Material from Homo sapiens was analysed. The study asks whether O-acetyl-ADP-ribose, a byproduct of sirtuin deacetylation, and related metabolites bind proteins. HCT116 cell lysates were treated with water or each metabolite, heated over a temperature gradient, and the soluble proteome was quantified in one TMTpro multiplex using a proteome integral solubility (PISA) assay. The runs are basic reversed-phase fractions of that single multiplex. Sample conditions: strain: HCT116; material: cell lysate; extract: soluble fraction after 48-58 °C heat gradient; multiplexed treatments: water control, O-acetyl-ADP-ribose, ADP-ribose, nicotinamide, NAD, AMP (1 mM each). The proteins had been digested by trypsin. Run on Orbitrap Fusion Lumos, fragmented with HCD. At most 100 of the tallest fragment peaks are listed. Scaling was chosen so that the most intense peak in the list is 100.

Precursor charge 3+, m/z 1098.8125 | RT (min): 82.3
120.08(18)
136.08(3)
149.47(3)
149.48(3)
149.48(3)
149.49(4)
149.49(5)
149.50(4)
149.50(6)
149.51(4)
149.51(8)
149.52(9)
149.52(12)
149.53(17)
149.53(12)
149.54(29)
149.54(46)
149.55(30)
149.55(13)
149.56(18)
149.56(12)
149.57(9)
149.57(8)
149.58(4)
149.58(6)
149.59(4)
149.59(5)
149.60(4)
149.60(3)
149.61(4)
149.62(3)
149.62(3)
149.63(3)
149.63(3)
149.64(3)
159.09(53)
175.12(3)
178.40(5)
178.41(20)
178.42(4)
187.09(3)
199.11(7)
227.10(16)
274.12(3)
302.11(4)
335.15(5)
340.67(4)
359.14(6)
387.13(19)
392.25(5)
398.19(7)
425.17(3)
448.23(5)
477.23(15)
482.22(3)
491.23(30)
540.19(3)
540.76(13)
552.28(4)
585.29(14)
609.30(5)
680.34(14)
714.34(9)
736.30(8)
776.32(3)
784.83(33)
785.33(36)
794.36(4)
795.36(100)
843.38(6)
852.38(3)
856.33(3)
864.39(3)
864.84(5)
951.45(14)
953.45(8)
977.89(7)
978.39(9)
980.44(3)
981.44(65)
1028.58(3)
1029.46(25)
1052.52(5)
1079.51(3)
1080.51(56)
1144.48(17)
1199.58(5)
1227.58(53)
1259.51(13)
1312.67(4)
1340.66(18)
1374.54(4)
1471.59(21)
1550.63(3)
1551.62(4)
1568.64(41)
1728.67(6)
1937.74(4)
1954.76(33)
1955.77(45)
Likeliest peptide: (+304.21)-SC(+57.02)GADWVFIPEC(+57.02)PPDDDWEEHLC(+57.02)R [0.99]
PTMs: a TMTpro tag on the N-terminus, carbamidomethylation on C2, carbamidomethylation on C12 and carbamidomethylation on C23
Precursor mass error: -0.6 ppm
Intensity explained: 65%
Backbone bonds with an ion: 22 of 23
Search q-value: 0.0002
What each peak is: 175.12 (y1); 335.15 (y2); 448.23 (y3); 585.29 (y4); 714.34 (y5); 843.38 (y6); 1029.46 (y7); 1144.48 (y8); 1259.51 (y9); 1374.54 (y10); 1471.59 (y11); 736.30 (y11²⁺); 1568.64 (y12); 784.83 (y12²⁺); 1728.67 (y13); 864.84 (y13²⁺); 1954.76 (y15); 977.89 (y15²⁺); 392.25 (b1); 552.28 (b2); 609.30 (b3); 680.34 (b4); 795.36 (b5); 981.44 (b6); 1080.51 (b7); 1227.58 (b8); 1340.66 (b9); 1550.63 (y12-H2O); 1551.62 (y12-NH3); 776.32 (y12-NH3²⁺); 856.33 (y13-NH3²⁺); 1937.74 (y15-NH3); 953.45 (a6); 1052.52 (a7); 1199.58 (a8); 1312.67 (a9); 199.11 (int PE-CO); 227.10 (int PE); 274.12 (int DW-CO); 302.11 (int DW); 387.13 (int PEC(+57.02)); 425.17 (int PPDD); 540.19 (int PPDDD); 120.08 (imm F); 159.09 (imm W); 785.33 (y12²⁺ M+1); 978.39 (y15²⁺ M+1); 1955.77 (y15 M+1)